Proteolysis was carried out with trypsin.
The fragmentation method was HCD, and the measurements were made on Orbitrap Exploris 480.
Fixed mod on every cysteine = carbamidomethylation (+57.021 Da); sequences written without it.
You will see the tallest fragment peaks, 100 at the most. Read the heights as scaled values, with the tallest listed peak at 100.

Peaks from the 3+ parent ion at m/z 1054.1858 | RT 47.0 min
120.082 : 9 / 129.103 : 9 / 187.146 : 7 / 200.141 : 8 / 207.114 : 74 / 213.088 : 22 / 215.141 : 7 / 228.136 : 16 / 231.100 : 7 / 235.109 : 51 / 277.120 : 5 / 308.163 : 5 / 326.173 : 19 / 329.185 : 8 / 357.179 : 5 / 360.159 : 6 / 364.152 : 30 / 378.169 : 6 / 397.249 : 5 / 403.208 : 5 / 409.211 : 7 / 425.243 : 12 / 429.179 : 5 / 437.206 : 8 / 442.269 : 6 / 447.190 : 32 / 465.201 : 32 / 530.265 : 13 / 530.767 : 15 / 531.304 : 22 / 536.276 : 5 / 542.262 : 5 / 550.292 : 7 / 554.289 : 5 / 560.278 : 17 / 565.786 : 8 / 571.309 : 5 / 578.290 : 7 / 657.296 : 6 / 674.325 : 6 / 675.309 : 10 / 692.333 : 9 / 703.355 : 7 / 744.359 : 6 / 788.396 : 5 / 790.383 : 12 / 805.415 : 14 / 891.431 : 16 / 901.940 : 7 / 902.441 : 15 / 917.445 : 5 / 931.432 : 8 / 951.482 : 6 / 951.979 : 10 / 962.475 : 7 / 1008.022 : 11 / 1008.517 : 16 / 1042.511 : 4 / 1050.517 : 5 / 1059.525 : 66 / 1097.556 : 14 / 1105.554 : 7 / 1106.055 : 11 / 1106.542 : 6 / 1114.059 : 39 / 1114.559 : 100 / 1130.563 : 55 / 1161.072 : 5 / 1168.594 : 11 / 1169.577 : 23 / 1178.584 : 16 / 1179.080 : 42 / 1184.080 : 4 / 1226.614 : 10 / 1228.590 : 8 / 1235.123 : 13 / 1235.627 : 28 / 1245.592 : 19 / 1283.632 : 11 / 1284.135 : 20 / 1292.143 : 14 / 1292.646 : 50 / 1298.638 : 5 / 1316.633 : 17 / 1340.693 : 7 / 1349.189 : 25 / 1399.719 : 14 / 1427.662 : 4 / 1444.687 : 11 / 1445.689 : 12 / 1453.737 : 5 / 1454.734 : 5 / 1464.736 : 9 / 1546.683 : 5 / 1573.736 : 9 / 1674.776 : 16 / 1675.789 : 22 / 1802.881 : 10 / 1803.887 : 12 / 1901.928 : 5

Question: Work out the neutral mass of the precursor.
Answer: The calculation (m/z − 1.00728) × 3 returns 3159.536 Da.

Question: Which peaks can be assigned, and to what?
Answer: 531.304 y4, 703.355 y6, 790.383 y7, 891.431 y8, 962.475 y9, 1059.525 y10, 530.265 y10++, 1130.563 y11, 565.786 y11++, 1245.592 y12, 1316.633 y13, 1444.687 y14, 1573.736 y15, 1674.776 y16, 1802.881 y17, 901.940 y17++, 1901.928 y18, 951.482 y18++, 1008.022 y19++, 1114.059 y21++, 1178.584 y22++, 1235.123 y23++, 1292.143 y24++, 235.109 b2, 364.152 b3, 465.201 b4, 578.290 b5, 692.333 b6, 805.415 b7, 129.103 y1-H2O, 1042.511 y10-NH3, 1298.638 y13-H2O, 1427.662 y14-NH3, 1105.554 y21-NH3++, 1169.577 y22-H2O++, 1226.614 y23-NH3++, 1283.632 y24-NH3++, 1454.734 y27-H2O++, 447.190 b4-H2O, 560.278 b5-H2O, 674.325 b6-H2O, 675.309 b6-NH3, 788.396 b7-NH3, 917.445 b8-NH3, 1340.693 b12-H2O, 207.114 a2, 437.206 a4, 550.292 a5, 187.146 int TL-CO, 200.141 int LN-CO, 213.088 int PD, 215.141 int TL, 228.136 int LN, 231.100 int ET, 277.120 int FE, 326.173 int PDI, 329.185 int TLN, 357.179 int NIE, 360.159 int FET-H2O, 378.169 int FET, 425.243 int PDIV, 442.269 int TLNI, 120.082 immonium F, 530.767 y10++ 13C, 902.441 y17++ 13C, 951.979 y18++ 13C, 1008.517 y19++ 13C, 1106.055 y21-NH3++ 13C, 1114.559 y21++ 13C, 1179.080 y22++ 13C, 1235.627 y23++ 13C, 1284.135 y24-NH3++ 13C, 1445.689 y14 13C, 1675.789 y16 13C, 1803.887 y17 13C

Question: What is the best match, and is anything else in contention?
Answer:
1. SFETLNIEPDIVKTEQADAPATSGDNNRK, 0.99

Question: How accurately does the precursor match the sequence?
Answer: m/z (calc) = 1054.1846; error = +1.1 ppm.